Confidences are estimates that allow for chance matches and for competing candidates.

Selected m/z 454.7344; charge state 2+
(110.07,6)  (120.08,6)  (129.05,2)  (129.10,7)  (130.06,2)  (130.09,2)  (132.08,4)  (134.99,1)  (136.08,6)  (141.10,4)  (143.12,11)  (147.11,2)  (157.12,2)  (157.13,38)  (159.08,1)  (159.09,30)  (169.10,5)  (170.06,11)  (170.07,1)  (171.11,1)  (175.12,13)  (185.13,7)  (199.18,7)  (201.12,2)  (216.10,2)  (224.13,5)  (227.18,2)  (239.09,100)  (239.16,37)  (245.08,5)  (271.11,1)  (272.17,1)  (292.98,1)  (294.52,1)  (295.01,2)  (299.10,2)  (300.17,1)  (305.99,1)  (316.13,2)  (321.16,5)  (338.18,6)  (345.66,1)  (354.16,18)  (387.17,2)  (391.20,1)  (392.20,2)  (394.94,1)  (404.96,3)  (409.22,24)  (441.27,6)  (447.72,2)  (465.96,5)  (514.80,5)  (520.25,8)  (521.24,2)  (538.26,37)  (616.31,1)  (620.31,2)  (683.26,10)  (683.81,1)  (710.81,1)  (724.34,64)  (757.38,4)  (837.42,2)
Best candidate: ALWEAYR [very high]
PTMs: none
Calculated monoisotopic mass: 907.4552 Da
Error: -1.0 ppm
Explained intensity: 49%
Backbone bonds with an ion: 6 of 6
Protein match: Spliceosome associated factor 3, U4/U6 recycling protein (SART3, Q15020)
Neutral mass: 907.454 Da
Fragment assignments:
175.12 y1
338.18 y2
409.22 y3
538.26 y4
724.34 y5
837.42 y6
185.13 b2
321.16 y2-NH3
392.20 y3-NH3
520.25 y4-H2O
354.16 y5-NH3++
157.13 a2
272.17 internal-LW-CO
300.17 internal-LW
316.13 internal-WE
387.17 internal-WEA
136.08 immonium Y
159.09 immonium W

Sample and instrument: The sample material stems from Homo sapiens. MS/MS fragmentation: HCD.